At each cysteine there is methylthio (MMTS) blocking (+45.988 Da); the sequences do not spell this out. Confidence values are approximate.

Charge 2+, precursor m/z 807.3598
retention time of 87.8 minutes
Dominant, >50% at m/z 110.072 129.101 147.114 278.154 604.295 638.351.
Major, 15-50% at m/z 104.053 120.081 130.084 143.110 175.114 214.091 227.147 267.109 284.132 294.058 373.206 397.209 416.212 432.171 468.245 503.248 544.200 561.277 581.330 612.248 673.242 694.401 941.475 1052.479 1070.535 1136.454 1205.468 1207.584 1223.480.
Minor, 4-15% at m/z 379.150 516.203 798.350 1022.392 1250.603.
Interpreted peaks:
147.114 → y1 +K
278.154 → y2 +M
941.475 → y8
1070.535 → y9 +E
1207.584 → y10 +H
604.295 → y10++
294.058 → b3 +SCG
544.200 → b5 +IH
673.242 → b6 +E
1022.392 → b9 +TTF
1136.454 → b10 +N
1223.480 → b11 +S
612.248 → b11++
129.101 → y1-H2O
130.084 → y1-NH3
1205.468 → b11-H2O
516.203 → a5
798.350 → precursor-H2O++
267.109 → int HE
104.053 → immonium M
110.072 → immonium H
120.081 → immonium F
Shortlist:
#1 SCGIHETTFNSIMK | 99%
Modifications: only the fixed ones; Elemental formula: C67H108N18O22S3; Precursor mass error: +0.2 ppm; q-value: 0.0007

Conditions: Derived from Gallus gallus. Recorded for this sample: strain: specific-pathogen-free White Leghorn; material: spleen; time: 4 days post-infection. Protease used: trypsin. What were the spectra measured on? Q Exactive.